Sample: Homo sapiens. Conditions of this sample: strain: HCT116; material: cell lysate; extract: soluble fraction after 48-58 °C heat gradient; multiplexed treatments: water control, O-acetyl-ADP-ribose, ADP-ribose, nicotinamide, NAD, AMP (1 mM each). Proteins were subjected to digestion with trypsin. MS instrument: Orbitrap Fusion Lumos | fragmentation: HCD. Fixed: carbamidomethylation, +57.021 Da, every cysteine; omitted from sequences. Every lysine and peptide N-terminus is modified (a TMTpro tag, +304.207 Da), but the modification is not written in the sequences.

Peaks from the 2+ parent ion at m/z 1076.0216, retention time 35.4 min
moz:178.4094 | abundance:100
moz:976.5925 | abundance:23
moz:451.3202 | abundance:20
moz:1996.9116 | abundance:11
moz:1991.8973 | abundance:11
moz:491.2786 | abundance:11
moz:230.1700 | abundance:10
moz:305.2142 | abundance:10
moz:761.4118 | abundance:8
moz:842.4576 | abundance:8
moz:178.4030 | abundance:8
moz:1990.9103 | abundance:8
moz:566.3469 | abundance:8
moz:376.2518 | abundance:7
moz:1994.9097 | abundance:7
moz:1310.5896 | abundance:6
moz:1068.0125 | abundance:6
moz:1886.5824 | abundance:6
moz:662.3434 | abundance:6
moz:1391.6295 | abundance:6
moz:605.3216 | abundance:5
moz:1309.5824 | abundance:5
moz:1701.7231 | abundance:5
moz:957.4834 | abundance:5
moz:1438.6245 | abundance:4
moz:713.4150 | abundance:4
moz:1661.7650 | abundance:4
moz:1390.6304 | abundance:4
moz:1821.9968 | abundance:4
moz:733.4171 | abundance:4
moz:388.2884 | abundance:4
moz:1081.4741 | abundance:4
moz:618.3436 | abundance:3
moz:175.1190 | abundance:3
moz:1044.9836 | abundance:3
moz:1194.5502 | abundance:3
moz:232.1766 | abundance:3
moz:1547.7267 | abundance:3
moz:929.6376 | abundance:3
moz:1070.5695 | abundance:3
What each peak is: y1 +K 451.3202, y2 +D 566.3469, y3 +F 713.4150, y4 +E 842.4576, y5 +D 957.4834, y6 +I 1070.5695, y8 +CC 1390.6304, b1 +A 376.2518, b2 +D 491.2786, b3 +N 605.3216, b4 +G 662.3434, b5 +V 761.4118, b7 +CC 1081.4741, b8 +I 1194.5502, b9 +D 1309.5824, b10 +E 1438.6245, a5 733.4171, intact tag 305.2142, b9 M+1 1310.5896, y8 M+1 1391.6295
Potential peptides:
- ADNGVCCIDEFDK, confident, 99%
Modified residues: only the fixed ones | Theoretical neutral mass: 2150.0269 Da | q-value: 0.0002 | Measured neutral mass: 2150.029 Da | Peptide ends: one end was not made by the enzyme